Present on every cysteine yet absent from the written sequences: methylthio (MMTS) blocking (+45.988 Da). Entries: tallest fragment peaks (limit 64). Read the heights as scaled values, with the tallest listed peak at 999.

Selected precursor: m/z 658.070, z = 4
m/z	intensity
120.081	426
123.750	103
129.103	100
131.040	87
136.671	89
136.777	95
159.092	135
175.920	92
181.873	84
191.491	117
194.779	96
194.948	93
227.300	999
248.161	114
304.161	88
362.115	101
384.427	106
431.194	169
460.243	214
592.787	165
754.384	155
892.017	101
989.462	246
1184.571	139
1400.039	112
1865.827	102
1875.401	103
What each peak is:
| m/z | ion |
|---|---|
| 248.161 | y2 +TK |
| 460.243 | y4 +PD |
| 304.161 | y5^2+ +F |
| 754.384 | y6 +F |
| 1184.571 | y10 |
| 592.787 | y10^2+ |
| 989.462 | b10 |
| 129.103 | y1-H2O |
| 431.194 | int PGFE |
| 120.081 | imm. F |
Candidates, best first:
- YPIGVASEGDITELPGFEFFPDTK	good
PTMs: none
Elemental formula: C123H177N25O39
Monoisotopic mass: 2628.2636 Da
Bond coverage: 6 of 23
Stretches of unproven order: Y1-D10, I11-L14, P15-E18, P21-D22, T23-K24

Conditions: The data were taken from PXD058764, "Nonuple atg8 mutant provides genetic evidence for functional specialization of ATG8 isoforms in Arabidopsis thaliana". The sample is from Arabidopsis thaliana. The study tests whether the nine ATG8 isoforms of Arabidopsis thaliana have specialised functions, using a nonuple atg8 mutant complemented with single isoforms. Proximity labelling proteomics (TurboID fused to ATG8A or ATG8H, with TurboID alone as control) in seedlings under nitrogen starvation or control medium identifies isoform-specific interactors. Recorded for this sample: strain: Col-0; material: seedlings, 7-day-old; extract: streptavidin pull-down of biotinylated proteins, on-bead trypsin digest. Protease: trypsin. The mass spectrometer used was Orbitrap Exploris 480, with HCD as the fragmentation method.